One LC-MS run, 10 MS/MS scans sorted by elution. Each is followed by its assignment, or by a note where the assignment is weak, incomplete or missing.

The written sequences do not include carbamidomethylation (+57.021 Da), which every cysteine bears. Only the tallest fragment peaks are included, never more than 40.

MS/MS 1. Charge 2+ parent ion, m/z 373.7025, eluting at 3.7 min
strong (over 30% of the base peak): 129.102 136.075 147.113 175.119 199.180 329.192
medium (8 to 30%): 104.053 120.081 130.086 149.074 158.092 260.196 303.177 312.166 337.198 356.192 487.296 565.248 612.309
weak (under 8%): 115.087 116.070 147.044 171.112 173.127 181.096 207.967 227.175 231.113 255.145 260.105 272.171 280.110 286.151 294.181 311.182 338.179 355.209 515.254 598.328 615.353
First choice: no reliable match

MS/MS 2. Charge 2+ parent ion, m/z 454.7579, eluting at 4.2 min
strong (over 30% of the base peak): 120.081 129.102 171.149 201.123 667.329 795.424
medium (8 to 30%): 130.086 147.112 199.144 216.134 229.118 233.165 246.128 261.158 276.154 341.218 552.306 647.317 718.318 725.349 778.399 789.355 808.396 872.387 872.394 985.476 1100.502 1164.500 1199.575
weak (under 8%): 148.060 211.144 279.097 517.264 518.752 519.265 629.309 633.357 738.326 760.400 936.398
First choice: KIYLDEK, low; alternatively DIKYLEK, very low
More than one sequence is compatible with the scan.
Peaks accounted for for the leading candidate: 129.102 is y1-H2O; 130.086 is y1-NH3; 147.112 is y1; 276.154 is y2; 633.357 is b5; 667.329 is y5

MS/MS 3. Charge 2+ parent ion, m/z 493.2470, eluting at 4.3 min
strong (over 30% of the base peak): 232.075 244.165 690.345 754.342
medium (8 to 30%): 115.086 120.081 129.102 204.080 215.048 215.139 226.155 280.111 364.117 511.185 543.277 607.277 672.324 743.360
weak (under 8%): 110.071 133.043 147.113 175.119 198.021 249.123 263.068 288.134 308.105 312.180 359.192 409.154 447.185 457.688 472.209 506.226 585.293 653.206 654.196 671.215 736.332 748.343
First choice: ELASLCHR, fairly high
Backbone bonds with an ion: 6 of 7; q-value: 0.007; Residues whose order the peaks leave open: E1-L2
Peaks accounted for: 110.071 is imm H; 133.043 is imm C(cam); 175.119 is y1; 215.139 is a2; 312.180 is y2; 472.209 is y3; 585.293 is y4; 672.324 is y5; 743.360 is y6

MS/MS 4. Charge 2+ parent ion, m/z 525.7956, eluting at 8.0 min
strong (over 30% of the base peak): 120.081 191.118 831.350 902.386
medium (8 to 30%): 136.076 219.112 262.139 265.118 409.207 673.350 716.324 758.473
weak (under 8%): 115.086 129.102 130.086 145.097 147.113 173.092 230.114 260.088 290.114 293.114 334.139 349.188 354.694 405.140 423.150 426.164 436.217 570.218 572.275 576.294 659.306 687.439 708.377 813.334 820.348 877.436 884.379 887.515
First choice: YEALAKLDK, fairly high
Backbone bonds with an ion: 5 of 8; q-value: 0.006; Residues whose order the peaks leave open: L4-L7
Peaks accounted for: 129.102 is y1-H2O; 130.086 is y1-NH3; 136.076 is imm Y; 147.113 is y1; 262.139 is y2; 265.118 is a2; 293.114 is b2; 687.439 is y6; 758.473 is y7; 887.515 is y8

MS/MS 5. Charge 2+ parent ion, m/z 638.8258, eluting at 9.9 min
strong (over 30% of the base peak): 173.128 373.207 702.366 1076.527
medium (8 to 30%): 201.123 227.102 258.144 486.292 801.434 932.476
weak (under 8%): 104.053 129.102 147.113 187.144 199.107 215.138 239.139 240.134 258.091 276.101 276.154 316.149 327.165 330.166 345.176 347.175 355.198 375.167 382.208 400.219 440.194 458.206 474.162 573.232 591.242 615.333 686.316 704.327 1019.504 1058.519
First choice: no reliable match

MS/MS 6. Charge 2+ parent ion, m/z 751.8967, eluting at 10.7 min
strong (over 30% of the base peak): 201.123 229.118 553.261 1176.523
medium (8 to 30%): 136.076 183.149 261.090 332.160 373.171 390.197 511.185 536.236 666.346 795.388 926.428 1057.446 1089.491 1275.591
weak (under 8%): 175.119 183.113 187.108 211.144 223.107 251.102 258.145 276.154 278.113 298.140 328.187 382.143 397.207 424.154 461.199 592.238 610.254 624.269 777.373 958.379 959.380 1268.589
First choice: no confident match

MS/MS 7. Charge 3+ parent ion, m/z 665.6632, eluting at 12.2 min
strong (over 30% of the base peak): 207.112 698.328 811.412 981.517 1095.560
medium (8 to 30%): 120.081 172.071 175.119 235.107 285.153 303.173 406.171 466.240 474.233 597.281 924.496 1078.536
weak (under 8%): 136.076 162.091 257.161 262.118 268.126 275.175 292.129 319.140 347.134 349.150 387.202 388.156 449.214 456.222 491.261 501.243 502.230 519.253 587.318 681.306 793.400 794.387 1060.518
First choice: unidentified

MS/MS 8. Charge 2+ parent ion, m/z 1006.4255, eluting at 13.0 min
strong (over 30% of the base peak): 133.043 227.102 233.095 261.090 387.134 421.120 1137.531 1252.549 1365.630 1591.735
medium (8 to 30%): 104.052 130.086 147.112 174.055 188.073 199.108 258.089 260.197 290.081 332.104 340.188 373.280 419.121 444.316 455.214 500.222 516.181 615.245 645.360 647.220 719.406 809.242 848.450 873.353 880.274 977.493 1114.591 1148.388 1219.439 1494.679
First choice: unidentified

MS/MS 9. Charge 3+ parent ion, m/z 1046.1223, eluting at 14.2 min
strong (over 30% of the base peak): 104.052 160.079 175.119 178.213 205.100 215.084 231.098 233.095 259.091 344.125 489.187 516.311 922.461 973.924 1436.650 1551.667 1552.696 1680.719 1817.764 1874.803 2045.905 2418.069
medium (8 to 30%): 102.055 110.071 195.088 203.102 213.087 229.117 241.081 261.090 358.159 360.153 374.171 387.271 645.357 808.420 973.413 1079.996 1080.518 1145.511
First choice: no reliable match

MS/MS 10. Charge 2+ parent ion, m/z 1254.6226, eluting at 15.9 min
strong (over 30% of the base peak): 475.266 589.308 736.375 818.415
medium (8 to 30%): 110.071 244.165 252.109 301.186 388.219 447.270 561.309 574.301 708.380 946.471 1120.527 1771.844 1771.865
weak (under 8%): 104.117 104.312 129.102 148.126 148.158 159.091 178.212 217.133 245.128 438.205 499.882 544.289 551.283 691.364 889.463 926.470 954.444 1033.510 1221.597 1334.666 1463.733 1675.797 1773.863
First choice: no confident match

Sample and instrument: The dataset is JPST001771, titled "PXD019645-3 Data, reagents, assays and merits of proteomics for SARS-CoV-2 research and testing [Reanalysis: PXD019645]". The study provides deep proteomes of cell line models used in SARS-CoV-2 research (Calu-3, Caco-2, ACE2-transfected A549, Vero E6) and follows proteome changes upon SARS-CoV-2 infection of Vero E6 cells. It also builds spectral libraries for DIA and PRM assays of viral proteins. Experimental condition: material: cells. Protease used: trypsin. The experiment used Orbitrap Fusion Lumos as its mass spectrometer.